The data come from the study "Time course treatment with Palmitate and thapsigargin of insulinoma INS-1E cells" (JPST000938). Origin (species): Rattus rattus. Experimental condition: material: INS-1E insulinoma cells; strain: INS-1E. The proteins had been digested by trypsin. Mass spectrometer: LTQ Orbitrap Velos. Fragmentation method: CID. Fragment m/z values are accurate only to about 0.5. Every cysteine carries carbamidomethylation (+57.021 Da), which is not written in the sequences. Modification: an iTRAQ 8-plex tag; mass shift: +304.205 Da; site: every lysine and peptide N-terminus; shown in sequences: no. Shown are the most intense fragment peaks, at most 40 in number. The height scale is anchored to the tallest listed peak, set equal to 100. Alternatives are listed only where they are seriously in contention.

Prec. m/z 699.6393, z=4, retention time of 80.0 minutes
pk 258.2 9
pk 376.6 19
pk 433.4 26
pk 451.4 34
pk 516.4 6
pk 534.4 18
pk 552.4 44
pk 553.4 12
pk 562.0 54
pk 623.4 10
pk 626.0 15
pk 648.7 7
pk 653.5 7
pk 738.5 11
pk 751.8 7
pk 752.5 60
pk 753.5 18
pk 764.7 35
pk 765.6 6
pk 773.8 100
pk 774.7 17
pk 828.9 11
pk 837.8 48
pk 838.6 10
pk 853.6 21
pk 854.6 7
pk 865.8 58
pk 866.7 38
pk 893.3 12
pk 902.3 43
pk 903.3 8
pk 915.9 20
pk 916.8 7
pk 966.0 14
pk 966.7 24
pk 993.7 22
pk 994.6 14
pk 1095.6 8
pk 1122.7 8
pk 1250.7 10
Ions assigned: 451.4 (y1+ +K); 552.4 (y2+ +T); 623.4 (y3+ +A); 738.5 (y4+ +D); 853.6 (y5+ +D); 966.7 (y6+ +I); 837.8 (y13++); 902.3 (y14++ +E); 966.0 (y15++ +Q); 534.4 (b3+ +ASA); 752.5 (b5+ +FA); 993.7 (b7+ +LQ); 562.0 (b8++ +E); 915.9 (b15++); 893.3 (y14-H2O++); 516.4 (b3-H2O+); 653.5 (a4+); 433.4 (y1-H2O+ or b6++); 626.0 (y9++ or b9++); 764.7 (b12-H2O++ or y12-H2O++); 773.8 (y12++ or b12++); 865.8 (b14++ or b6+); 1122.7 (b8+ or b19++); 1250.7 (y9+ or b9+); 553.4 (y2+ M+1); 753.5 (b5+ M+1); 854.6 (y5+ M+1); 994.6 (b7+ M+1)
Rank 1: ASAFALQEQPVVNAVIDDATK - 0.99
Mods: only the fixed ones
Precursor mass error: -1.6 ppm
Bonds covered: 11 of 20
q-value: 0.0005
Precursor neutral mass: 2794.528 Da
Residues whose order the peaks leave open: A1-A3, F4-A5, Q9-V15